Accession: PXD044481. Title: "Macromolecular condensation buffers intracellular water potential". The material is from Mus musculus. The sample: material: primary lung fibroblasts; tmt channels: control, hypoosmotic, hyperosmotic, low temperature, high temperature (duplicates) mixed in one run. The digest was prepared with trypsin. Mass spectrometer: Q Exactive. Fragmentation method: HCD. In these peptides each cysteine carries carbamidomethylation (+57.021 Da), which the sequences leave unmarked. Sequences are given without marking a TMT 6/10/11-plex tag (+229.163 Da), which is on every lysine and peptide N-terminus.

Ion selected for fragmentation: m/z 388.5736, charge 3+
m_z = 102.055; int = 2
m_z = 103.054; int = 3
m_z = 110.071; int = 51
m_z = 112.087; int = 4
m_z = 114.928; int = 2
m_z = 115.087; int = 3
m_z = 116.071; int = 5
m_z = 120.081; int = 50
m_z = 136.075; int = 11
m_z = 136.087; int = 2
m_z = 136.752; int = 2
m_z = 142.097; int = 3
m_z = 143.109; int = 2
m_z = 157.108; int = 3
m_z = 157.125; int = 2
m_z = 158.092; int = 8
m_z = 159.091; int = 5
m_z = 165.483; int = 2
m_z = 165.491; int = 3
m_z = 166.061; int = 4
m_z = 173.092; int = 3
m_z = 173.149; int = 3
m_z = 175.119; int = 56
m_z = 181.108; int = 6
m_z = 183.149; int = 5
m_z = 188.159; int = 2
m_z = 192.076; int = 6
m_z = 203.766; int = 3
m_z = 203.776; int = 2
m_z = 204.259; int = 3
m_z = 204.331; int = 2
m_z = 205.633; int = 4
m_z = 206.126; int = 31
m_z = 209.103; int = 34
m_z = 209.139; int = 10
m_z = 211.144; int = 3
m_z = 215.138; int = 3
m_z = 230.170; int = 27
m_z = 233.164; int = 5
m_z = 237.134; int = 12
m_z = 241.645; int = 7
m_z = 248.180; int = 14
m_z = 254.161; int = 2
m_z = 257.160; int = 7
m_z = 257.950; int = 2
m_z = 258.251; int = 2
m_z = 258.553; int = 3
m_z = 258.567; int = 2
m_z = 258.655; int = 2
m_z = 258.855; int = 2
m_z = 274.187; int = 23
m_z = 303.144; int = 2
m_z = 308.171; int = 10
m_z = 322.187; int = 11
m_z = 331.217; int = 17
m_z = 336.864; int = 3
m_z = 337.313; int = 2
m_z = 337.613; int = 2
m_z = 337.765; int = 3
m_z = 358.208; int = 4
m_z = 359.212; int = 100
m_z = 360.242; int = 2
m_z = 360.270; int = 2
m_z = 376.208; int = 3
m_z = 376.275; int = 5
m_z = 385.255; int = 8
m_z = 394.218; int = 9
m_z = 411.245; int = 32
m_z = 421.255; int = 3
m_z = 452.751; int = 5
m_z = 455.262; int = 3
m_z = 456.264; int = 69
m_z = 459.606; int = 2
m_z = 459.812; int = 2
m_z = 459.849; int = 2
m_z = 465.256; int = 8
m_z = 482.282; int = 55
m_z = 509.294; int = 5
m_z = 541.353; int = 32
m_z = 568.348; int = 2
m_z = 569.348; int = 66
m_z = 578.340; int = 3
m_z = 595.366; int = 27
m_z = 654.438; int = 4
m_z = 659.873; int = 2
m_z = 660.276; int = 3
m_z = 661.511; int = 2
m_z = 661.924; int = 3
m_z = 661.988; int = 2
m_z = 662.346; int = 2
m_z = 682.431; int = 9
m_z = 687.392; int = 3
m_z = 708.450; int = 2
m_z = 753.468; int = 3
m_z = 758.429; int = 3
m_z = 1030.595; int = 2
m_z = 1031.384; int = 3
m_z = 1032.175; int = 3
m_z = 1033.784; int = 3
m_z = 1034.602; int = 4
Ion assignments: 175.119 is y1+, 274.187 is y2+, 411.245 is y3+, 206.126 is y3++, 482.282 is y4+, 241.645 is y4++, 595.366 is y5+, 708.450 is y6+, 359.212 is b1+, 456.264 is b2+, 569.348 is b3+, 682.431 is b4+, 753.468 is b5+, 157.108 is y1-H2O+, 158.092 is y1-NH3+, 257.160 is y2-NH3+, 394.218 is y3-NH3+, 465.256 is y4-NH3+, 578.340 is y5-NH3+, 331.217 is a1+, 541.353 is a3+, 654.438 is a4+, 181.108 is int. AH-CO, 183.149 is int. PL-CO, 209.103 is int. AH, 209.139 is int. HV-CO, 211.144 is int. PL, 237.134 is int. HV, 308.171 is int. AHV, 322.187 is int. LAH, 421.255 is int. LAHV, 102.055 is immonium E, 110.071 is immonium H, 112.087 is immonium R-NH3, 230.170 is tag ion
Sequences that fit:
- EPLLAHVR (99%)
Chemical formula: C50[13C]4H91N14[15N]O13
Calculated mass: 1162.7025 Da
Share of listed intensity explained: 75%
Protein: Symplekin (Sympk, Q80X82)
Species: Mus musculus